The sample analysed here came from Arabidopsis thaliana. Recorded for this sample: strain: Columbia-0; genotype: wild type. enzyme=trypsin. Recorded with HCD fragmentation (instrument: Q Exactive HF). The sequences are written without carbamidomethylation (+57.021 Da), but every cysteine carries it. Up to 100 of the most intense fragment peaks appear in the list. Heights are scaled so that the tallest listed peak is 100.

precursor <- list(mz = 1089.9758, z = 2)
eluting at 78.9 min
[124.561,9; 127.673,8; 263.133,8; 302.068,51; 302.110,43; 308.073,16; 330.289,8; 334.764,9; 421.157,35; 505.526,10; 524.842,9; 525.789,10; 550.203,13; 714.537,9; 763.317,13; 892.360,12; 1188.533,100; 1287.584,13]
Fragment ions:
1188.533	y10
308.073	b2 +M[+15.9949]C
421.157	b3 +L
550.203	b4 +E
892.360	b8
1287.584	b12
Call: M[+15.9949]CLEGADVVPAQEIAECDR (probable)
PTMs: oxidation on M1; Calculated monoisotopic mass: 2177.9391 Da; Residues the ladder does not order: M1-C2, G5-V8, P10-Q12, E13-R19